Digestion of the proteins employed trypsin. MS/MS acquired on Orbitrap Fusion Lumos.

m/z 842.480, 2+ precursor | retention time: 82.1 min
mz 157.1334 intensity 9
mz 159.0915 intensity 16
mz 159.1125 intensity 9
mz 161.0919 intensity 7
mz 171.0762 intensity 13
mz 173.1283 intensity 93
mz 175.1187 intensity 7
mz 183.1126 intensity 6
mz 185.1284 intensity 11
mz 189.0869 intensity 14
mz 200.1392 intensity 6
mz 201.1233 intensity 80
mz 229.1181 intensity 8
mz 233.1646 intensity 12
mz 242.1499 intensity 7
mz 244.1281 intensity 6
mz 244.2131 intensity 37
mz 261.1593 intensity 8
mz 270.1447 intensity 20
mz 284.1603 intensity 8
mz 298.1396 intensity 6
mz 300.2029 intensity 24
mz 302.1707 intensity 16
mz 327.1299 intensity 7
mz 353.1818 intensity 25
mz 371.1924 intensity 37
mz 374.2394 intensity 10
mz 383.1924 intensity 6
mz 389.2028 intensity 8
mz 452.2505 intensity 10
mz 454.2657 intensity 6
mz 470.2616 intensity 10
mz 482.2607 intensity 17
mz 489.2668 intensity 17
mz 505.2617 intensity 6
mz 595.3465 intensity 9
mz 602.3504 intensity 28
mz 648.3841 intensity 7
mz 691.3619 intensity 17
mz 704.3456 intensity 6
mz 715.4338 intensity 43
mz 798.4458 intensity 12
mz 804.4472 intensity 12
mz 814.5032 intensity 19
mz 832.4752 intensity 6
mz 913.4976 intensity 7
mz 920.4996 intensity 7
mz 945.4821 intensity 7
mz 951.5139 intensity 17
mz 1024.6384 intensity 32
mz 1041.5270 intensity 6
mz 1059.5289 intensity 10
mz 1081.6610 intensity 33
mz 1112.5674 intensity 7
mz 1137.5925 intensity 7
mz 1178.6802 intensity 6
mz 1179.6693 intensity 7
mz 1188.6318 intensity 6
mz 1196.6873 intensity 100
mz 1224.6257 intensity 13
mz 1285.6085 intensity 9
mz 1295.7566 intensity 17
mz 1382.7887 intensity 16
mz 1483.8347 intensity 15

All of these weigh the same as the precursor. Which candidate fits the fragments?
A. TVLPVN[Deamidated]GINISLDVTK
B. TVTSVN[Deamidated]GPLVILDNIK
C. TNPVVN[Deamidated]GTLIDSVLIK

Option B. Matched fragment ions of the b and y series: 2 for A, 15 for B and 0 for C.

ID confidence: 0.98
Peaks accounted for:
y3 374.24
y4 489.27
y5 602.35
y6 715.43
y7 814.50
y9 1024.64
y10 1081.66
y11 1196.69
y12 1295.76
y12(2+) 648.38
y13 1382.79
y14 1483.83
b2 201.12
b3 302.17
b4 389.20
y11-NH3 1179.67
b2-H2O 183.11
b3-H2O 284.16
b4-H2O 371.19
b5-H2O 470.26
b10-H2O 951.51
a2 173.13
TS-CO internal 161.09
TS-H2O internal 171.08
TS internal 189.09
LD internal 229.12
N[Deamidated]GPL internal 383.19